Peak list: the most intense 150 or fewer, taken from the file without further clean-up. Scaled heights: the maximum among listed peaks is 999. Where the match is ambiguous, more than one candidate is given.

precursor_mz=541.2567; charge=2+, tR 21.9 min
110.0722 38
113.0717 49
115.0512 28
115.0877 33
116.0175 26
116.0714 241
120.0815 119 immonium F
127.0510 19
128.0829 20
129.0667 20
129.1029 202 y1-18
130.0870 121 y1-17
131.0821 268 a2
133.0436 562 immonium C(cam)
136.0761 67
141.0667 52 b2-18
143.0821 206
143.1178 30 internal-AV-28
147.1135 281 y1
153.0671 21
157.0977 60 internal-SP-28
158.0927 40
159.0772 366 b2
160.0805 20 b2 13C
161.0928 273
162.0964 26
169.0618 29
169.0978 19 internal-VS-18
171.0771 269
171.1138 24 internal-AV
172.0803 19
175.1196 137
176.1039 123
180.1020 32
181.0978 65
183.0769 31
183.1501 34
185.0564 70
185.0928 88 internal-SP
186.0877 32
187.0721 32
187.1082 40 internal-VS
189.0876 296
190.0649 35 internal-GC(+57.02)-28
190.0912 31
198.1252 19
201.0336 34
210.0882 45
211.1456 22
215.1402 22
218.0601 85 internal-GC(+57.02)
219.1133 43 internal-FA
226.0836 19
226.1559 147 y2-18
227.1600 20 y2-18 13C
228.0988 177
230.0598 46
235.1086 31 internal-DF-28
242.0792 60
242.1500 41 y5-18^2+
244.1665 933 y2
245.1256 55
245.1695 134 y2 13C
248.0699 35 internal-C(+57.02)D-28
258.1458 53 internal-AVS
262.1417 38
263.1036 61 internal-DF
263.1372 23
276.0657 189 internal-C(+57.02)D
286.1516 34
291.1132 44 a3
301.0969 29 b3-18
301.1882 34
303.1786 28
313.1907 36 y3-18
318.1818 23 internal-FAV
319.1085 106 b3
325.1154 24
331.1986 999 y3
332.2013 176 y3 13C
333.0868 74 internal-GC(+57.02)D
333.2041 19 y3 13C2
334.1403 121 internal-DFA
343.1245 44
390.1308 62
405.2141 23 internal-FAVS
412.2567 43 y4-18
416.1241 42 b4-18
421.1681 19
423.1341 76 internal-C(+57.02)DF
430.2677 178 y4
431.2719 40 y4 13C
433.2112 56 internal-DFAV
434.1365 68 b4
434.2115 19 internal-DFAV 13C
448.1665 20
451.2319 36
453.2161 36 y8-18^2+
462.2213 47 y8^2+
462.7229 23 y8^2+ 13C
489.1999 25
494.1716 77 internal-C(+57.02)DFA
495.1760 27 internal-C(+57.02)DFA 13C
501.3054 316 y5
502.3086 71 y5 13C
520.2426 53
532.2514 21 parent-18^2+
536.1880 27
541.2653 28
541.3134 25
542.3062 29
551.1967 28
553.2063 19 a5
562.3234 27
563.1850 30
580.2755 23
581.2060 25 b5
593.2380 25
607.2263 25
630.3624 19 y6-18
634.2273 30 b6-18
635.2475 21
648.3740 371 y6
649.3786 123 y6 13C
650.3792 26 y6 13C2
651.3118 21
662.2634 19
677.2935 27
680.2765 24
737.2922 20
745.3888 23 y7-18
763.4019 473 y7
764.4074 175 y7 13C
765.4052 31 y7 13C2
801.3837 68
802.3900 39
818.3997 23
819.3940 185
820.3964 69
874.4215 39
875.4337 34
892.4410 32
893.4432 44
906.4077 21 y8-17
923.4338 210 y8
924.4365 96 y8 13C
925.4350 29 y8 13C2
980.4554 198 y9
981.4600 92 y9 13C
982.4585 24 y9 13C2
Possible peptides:
* TGC(+57.02)DFAVSPK, probability 0.99
Mass error: +7.3 ppm
Matched intensity: 68%
Backbone bonds with an ion: 9 of 9
Species: Homo sapiens
Precursor neutral mass: 1080.499 Da
Specificity: one end was not made by the enzyme
Order not shown by the fragments: none

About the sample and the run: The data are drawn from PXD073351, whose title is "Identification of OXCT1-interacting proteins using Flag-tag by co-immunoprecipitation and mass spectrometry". Taxon: Homo sapiens. The peptides result from digestion with trypsin. MS instrument: Q Exactive HF-X | fragmentation: HCD.